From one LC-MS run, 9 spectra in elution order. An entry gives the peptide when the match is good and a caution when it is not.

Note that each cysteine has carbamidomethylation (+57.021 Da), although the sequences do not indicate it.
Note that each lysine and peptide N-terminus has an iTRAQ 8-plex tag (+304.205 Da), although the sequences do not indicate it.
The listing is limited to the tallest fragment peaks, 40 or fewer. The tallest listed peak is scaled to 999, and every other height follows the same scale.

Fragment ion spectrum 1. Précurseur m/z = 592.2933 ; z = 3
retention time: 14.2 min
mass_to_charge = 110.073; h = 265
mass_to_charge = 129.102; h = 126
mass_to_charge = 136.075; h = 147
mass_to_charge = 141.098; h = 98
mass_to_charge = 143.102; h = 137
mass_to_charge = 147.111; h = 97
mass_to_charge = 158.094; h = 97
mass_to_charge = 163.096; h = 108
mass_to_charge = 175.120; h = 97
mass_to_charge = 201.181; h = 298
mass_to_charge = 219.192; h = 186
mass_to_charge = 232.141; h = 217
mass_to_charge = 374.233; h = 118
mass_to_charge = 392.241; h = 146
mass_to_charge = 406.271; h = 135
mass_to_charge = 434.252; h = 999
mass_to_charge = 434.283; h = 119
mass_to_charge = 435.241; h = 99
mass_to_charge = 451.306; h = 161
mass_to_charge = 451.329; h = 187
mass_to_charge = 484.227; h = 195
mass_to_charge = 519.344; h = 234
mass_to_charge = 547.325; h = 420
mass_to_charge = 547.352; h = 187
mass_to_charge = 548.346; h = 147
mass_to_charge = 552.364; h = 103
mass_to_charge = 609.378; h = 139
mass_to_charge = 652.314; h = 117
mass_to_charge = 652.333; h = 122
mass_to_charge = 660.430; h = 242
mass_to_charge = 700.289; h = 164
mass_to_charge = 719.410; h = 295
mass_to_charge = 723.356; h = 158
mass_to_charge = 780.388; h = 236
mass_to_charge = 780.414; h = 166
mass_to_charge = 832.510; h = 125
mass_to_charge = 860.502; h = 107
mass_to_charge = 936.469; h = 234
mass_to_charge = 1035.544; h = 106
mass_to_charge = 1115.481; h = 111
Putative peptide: EIIAEVDTDHDGR selected as M+1
How sure: confident
Bonds covered: 8 of 12
Peak identities: b1 at 434.252, immonium H at 110.073, b3 at 660.430, a2 at 519.344, y2 at 232.141, y4 at 484.227, b2 at 547.352, y6 at 700.289, b2 isotope at 548.346, a1 at 406.271, a5 at 832.510, b5 at 860.502, y1-17 at 158.094, y1 at 175.120

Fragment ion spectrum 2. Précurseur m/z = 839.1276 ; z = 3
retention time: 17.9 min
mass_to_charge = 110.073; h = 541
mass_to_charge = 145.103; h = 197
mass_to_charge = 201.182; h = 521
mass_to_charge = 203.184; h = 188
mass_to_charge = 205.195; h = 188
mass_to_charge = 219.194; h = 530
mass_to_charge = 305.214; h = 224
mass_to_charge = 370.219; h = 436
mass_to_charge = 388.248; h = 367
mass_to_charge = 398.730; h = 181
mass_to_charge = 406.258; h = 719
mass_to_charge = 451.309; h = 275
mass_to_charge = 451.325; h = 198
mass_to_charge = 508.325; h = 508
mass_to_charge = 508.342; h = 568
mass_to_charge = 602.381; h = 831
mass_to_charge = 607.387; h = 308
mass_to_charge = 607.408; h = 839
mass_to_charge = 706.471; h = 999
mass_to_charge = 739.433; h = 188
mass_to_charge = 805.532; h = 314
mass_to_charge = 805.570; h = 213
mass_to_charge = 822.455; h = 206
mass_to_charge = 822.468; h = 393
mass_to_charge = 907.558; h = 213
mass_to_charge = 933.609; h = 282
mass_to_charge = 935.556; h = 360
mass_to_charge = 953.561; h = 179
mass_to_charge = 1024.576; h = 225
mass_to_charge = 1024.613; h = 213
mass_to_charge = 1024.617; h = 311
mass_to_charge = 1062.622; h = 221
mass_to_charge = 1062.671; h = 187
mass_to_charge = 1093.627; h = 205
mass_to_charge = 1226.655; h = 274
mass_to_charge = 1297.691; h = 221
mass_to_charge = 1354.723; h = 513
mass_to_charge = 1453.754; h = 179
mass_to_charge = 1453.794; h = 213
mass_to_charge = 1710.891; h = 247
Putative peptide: TPVHTIASN[Deamidated]AGVEGAVVVGK
How sure: confident
Bonds covered: 15 of 19
Peak identities: y4 at 706.471, y3 at 607.408, b3 at 602.381, b1 at 406.258, y2 at 508.342, immonium H at 110.073, b11 at 1354.723, b4^2+ at 370.219, b5-18 at 822.468, b6-18 at 935.556, y5 at 805.532, y7 at 933.609, b9 at 1226.655, b15 at 1710.891, b19-17^2+ at 1024.576, intact tag at 305.214, y8 at 1062.622, b10 at 1297.691, b7 at 1024.613, b12 at 1453.794, b8-18 at 1093.627, y1 at 451.325, b4 at 739.433, b6 at 953.561

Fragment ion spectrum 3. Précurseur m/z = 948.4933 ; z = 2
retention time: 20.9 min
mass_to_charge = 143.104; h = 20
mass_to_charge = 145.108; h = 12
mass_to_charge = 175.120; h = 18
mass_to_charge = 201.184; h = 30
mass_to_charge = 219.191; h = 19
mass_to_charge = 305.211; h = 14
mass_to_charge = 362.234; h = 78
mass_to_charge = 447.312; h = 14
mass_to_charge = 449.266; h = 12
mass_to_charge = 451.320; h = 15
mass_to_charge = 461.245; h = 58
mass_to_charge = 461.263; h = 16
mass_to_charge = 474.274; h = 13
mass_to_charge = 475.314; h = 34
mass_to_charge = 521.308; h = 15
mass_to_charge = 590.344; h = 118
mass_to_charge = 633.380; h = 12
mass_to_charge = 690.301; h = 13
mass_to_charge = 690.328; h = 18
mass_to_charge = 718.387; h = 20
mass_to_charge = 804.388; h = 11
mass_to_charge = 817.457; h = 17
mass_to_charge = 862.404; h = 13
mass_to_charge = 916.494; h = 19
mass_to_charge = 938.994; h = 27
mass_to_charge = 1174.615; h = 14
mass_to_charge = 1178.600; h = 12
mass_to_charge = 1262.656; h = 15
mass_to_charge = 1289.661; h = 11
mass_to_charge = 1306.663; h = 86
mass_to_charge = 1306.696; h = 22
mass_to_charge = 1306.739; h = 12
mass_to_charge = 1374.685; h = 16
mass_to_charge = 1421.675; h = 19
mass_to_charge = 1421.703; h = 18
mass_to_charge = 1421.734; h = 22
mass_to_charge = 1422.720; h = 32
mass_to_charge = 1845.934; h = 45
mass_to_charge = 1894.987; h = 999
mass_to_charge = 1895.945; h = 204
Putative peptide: GIN[Deamidated]QVYIIGGDGTQR
How sure: confident
Bonds covered: 9 of 14
Peak identities: b3 at 590.344, y12 at 1306.663, b1 at 362.234, y4 at 461.245, b2 at 475.314, b4 at 718.387, y9 at 916.494, y1 at 175.120, y7 at 690.328, y13 at 1421.703, b5 at 817.457, a2 at 447.312, intact tag at 305.211, y11 at 1178.600, y12-17 at 1289.661

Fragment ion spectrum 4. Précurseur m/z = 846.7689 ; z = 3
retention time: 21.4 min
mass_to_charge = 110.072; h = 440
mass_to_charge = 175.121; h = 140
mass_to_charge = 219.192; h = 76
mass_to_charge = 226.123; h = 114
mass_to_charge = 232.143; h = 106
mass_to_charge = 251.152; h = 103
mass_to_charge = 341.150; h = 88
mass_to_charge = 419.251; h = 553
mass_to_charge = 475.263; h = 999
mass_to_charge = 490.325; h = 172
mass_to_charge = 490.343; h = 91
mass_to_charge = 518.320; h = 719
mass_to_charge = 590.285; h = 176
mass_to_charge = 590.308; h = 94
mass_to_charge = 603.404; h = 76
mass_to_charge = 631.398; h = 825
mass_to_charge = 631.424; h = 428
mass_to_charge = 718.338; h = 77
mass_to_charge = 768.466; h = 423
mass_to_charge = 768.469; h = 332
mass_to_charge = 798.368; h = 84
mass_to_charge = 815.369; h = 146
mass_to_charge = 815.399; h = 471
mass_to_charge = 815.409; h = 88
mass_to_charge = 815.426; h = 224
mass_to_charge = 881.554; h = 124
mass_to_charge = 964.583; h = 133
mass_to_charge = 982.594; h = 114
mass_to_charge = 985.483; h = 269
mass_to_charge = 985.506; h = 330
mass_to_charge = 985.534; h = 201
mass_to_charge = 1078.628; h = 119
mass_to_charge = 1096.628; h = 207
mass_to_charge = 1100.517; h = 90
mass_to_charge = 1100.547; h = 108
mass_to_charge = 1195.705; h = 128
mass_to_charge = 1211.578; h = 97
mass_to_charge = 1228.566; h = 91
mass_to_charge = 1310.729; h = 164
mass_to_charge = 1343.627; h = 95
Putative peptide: NVLHLTNVDQNGLPQN[Deamidated]GSVGR selected as M+1
How sure: fairly confident
Bonds covered: 16 of 20
Peak identities: y5 at 475.263, b3 at 631.398, b2 at 518.320, b1 at 419.251, y8 at 815.399, immonium H at 110.072, b4 at 768.466, y10 at 985.506, b7 at 1096.628, y6 at 590.285, a2 at 490.325, b9 at 1310.729, y1 at 175.121, b6-18 at 964.583, b8 at 1195.705, b5 at 881.554, b7-18 at 1078.628, b6 at 982.594, y2 at 232.143, internal-LH at 251.152, internal-PQN[Deamidated] at 341.150, y8-17 at 798.368, y7 at 718.338, a3 at 603.404

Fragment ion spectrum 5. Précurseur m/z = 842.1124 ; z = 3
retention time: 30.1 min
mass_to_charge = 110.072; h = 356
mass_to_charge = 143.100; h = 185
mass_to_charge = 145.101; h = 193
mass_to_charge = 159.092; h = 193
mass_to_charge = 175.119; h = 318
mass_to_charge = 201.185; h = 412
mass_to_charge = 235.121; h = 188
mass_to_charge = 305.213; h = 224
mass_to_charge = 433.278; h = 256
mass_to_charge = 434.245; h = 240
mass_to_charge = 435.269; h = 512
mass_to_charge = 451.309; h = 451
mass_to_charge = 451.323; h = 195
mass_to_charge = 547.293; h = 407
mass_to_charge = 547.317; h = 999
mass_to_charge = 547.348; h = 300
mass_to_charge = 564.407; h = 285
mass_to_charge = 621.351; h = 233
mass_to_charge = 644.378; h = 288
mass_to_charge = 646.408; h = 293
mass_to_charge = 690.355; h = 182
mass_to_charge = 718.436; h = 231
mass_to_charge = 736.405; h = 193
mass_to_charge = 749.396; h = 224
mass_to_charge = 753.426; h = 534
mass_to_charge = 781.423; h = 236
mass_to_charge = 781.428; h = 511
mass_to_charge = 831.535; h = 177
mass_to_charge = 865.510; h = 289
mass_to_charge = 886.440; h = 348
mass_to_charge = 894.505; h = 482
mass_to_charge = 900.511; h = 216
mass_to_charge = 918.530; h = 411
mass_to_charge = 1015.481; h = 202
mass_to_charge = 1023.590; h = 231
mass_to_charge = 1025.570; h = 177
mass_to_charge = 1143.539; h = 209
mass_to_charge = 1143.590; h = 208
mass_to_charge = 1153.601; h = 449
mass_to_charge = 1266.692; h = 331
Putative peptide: QNPHLMQLIQEHQADFLR selected as M+2
How sure: confident
Bonds covered: 15 of 17
Peak identities: b2 at 547.317, a4 at 753.426, y3 at 435.269, b4 at 781.428, b5 at 894.505, b7 at 1153.601, immonium H at 110.072, y7 at 886.440, b8 at 1266.692, y1 at 175.119, b3 at 644.378, b1 at 433.278, y5 at 621.351, intact tag at 305.213, y6 at 749.396, y9 at 1143.539, y8 at 1015.481, internal-PH at 235.121, b6 at 1025.570

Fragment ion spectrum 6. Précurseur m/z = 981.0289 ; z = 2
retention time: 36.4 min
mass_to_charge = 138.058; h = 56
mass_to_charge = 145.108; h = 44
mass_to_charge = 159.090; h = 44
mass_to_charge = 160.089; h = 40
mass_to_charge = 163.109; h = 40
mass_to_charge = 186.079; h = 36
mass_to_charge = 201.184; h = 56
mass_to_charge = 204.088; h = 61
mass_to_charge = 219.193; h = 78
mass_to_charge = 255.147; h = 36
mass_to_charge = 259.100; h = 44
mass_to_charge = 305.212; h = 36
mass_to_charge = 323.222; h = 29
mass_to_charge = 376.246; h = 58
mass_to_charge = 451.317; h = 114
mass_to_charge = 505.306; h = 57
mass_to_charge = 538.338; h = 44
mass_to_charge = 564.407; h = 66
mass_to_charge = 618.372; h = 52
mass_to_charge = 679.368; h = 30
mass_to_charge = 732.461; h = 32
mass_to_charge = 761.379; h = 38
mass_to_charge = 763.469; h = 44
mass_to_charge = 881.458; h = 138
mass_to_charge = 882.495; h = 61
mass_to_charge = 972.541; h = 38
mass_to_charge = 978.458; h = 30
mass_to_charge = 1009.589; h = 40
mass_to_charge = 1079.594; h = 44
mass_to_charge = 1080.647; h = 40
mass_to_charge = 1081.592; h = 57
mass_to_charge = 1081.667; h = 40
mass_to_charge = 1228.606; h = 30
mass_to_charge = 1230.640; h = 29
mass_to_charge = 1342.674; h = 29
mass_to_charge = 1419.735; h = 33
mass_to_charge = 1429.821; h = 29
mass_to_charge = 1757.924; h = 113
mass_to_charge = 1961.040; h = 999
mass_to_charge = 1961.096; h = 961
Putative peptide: AEILYNAIDDSK selected as M+1
How sure: fairly confident
Bonds covered: 6 of 11
Peak identities: y5 at 881.458, y1 at 451.317, b1 at 376.246, b2 at 505.306, b3 at 618.372, b7 at 1079.594, y2 at 538.338, intact tag at 305.212, y9 at 1342.674

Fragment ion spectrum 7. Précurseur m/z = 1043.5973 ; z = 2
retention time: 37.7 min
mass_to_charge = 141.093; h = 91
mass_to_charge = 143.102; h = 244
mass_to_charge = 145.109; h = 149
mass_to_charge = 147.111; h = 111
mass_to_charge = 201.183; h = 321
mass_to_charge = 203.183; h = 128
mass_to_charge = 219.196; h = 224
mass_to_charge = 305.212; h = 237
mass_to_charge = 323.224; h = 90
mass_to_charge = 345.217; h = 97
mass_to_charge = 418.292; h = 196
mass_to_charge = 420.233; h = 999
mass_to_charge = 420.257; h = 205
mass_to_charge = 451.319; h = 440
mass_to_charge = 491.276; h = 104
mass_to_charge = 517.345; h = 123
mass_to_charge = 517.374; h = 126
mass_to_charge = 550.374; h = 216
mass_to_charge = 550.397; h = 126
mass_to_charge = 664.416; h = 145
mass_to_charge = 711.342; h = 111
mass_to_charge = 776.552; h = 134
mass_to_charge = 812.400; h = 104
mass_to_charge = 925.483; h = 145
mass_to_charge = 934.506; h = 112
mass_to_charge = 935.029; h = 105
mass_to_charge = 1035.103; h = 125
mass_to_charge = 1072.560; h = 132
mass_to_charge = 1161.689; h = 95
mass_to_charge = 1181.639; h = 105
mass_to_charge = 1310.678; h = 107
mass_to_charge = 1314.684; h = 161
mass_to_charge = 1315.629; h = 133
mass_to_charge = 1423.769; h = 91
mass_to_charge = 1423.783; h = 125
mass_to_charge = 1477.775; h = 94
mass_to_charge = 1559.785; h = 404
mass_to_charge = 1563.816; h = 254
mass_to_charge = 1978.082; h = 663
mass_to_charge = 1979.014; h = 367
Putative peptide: N[Deamidated]AGYTIFHTLIVK
How sure: confident
Bonds covered: 10 of 12
Peak identities: b1 at 420.233, y1 at 451.319, intact tag at 305.212, b6 at 925.483, y4 at 776.552, b7 at 1072.560, y2 at 550.397, p-17^2+ at 1035.103, b4 at 711.342, b9 at 1310.678, b2 at 491.276, b5 at 812.400, y7 at 1161.689, b10 at 1423.769

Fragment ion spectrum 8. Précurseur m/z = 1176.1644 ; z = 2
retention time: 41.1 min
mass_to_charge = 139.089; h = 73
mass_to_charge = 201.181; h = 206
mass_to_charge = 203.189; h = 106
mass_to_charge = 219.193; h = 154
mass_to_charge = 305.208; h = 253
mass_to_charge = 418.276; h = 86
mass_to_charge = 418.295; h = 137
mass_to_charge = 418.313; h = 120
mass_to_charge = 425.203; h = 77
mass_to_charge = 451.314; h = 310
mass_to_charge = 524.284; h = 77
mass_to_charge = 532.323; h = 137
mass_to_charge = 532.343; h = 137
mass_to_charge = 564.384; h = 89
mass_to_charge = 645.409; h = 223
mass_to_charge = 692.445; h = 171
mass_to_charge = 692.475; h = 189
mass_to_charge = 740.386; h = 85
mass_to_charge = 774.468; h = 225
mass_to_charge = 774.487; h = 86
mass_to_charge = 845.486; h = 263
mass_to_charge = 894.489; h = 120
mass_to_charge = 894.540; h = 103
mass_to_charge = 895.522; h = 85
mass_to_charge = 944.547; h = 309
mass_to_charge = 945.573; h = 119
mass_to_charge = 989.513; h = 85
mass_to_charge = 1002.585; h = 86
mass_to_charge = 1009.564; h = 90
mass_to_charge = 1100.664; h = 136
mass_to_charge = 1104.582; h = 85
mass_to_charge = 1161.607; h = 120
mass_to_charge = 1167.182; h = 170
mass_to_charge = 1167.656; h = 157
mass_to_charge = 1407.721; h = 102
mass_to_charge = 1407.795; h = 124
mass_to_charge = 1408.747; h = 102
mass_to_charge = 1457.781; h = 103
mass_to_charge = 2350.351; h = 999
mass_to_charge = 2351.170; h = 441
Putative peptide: LNLEAVGVELDSN[Deamidated]GAIK
How sure: fairly confident
Bonds covered: 12 of 16
Peak identities: y1 at 451.314, b6 at 944.547, b5 at 845.486, intact tag at 305.208, b4 at 774.468, b3 at 645.409, y4 at 692.475, p-18^2+ at 1167.182, p-17^2+ at 1167.656, b2 at 532.343, b1 at 418.295, b8 at 1100.664, y11 at 1407.795, y6 at 894.540, b11 at 1457.781, y7 at 1009.564, y2 at 564.384, y8-18 at 1104.582

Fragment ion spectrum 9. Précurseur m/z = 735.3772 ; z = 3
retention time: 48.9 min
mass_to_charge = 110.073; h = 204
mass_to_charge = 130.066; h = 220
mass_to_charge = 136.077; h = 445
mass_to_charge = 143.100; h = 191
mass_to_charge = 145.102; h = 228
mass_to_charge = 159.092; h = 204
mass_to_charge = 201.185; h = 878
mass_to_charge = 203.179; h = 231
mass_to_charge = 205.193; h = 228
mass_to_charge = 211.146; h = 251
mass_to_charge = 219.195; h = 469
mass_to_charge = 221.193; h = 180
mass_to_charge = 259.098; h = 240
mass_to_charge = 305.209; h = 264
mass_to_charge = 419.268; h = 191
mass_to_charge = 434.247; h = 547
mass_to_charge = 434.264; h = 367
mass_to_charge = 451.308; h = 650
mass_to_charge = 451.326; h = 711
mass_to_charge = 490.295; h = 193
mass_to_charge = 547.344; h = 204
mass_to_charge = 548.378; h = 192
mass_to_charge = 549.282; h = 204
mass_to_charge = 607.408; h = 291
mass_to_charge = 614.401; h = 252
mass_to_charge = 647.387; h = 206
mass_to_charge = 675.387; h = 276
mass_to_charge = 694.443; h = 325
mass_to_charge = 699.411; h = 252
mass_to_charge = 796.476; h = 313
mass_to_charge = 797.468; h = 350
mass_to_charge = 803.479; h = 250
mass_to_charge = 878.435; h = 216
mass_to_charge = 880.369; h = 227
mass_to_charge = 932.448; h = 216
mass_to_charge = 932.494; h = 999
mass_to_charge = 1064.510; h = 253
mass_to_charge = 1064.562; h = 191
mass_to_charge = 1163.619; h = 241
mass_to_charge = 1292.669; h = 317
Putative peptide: EIQAGEMVEFASGVK selected as M+1
How sure: leaning
Peak identities: b6 at 932.494, y1 at 451.326, b1 at 434.247, y4 at 694.443, y3 at 607.408, b3 at 675.387, intact tag at 305.209, b5 at 803.479, a3 at 647.387, b2 at 547.344

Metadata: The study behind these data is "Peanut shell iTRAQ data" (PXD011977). The sample analysed here came from Arachis hypogaea. Conditions of this sample: run type: fraction series; material: shell; extract: high-pH reversed-phase peptide fraction; itraq channels: mixed treatment conditions. The digesting enzyme was trypsin. The data come from TripleTOF 5600.